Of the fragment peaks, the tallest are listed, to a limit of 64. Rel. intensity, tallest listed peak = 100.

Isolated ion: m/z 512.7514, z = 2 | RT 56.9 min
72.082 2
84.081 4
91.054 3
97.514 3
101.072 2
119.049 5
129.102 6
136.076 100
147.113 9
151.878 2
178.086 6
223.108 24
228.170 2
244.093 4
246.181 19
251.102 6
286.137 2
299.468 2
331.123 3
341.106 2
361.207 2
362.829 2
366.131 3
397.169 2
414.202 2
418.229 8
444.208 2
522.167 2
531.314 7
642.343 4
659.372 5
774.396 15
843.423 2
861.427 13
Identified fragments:
y1 +K 147.113
y2 +V 246.181
y3 +D 361.207
y4 +G 418.229
y5 +L 531.314
y6 +Q 659.372
y7 +D 774.396
y8 +S 861.427
b2 +YS 251.102
b3 +D 366.131
y1-H2O 129.102
y2-H2O 228.170
y6-NH3 642.343
y8-H2O 843.423
a2 223.108
internal DQ 244.093
internal LGD 286.137
internal SDQ 331.123
internal SDQL 444.208
immonium V 72.082
immonium K-NH3 84.081
immonium Q 101.072
immonium Y 136.076
ID: YSDQLGDVK [99%]
Chemical formula: C44H69N11O17
Monoisotopic mass: 1023.4873 Da
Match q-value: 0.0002
Residues the ladder does not order: none

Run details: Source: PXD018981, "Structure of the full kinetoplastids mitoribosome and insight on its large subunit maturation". Species in the dataset: Leishmania tarentolae and Trypanosoma cruzi cruzi. Proteolysis: trypsin. Mass spectrometer: Q Exactive.